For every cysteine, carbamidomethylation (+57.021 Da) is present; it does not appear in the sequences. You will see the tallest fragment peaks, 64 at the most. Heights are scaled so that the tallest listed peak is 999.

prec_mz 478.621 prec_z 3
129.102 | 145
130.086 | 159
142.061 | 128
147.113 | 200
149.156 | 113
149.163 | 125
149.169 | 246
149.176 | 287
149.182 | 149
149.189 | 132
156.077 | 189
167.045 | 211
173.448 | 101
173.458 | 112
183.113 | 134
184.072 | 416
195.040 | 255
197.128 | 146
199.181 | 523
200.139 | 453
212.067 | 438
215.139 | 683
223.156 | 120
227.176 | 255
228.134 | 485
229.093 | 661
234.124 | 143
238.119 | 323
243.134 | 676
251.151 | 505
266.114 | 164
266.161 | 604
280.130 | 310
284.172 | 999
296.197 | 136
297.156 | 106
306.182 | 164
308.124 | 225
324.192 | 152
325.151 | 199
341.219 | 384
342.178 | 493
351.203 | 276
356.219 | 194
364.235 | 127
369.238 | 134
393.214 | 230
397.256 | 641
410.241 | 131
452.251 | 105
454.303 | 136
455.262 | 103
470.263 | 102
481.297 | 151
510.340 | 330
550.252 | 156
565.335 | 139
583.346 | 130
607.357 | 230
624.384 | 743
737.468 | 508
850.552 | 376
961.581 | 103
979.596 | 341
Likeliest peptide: NNLIELLNILHK (99%)
Formula: C65H112N18O18; Monoisotopic mass: 1432.8402 Da; Matched intensity: 48%; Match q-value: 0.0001; Protein: Tetratricopeptide repeat protein (HMPREF0397_1350, D5RDR5); Organism: Fusobacterium nucleatum; Precursor neutral mass: 1432.841 Da; Stretches of unproven order: none
Fragment ions: 147.11 y1 | 284.17 y2 | 397.26 y3 | 510.34 y4 | 624.38 y5 | 737.47 y6 | 369.24 y6(2+) | 850.55 y7 | 979.60 y8 | 229.09 b2 | 342.18 b3 | 455.26 b4 | 129.10 y1-H2O | 130.09 y1-NH3 | 266.16 y2-H2O | 607.36 y5-NH3 | 961.58 y8-H2O | 481.30 y8-H2O(2+) | 212.07 b2-NH3 | 325.15 b3-NH3 | 341.22 internal NLI | 356.22 internal LIE | 364.24 internal ILH | 454.30 internal LLNI | 470.26 internal NLIE

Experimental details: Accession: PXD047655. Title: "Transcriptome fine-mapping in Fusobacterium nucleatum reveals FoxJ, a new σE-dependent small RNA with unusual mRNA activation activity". organism=Fusobacterium nucleatum subsp. nucleatum ATCC 23726. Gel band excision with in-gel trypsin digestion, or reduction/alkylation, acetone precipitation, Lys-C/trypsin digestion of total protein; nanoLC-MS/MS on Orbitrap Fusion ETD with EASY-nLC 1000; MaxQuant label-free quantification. Recorded for this sample: strain: ATCC 23726; material: cells; genome: NZ_CP028109.1. Digested with trypsin. Spectra were acquired by HCD fragmentation; the instrument was Orbitrap Fusion.